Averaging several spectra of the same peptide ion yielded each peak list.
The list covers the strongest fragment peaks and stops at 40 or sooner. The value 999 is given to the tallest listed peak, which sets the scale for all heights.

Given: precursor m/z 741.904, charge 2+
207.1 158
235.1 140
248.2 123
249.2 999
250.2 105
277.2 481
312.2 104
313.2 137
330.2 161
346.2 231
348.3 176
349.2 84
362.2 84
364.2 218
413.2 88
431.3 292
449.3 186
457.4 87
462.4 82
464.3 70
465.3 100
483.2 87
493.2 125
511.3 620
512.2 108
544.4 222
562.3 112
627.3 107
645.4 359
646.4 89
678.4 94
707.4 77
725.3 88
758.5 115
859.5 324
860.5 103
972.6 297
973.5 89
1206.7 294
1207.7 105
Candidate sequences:
  YLSFLTL(+6.02)KPTMY, probability 0.99
Modifications: a heavy SILAC label on L7
Formula: C66[13C]6H109N13O18S
Theoretical neutral mass: 1481.7936 Da
Intensity explained: 57%
Fragment matches: 249.2 a2, 277.2 b2, 313.2 y2, 346.2 b3-18, 364.2 b3, 483.2 a4, 493.2 b4-18 or y4-18, 511.3 y4 or b4, 707.4 b6-18, 725.3 b6, 758.5 y6, 859.5 y7, 860.5 y7 M+1, 972.6 y8 or b8, 1206.7 y10, 1207.7 y10 M+1

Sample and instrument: Species sampled: Escherichia coli. The method of fragmentation was HCD. The fragment scans are low resolution (about ±0.5 m/z).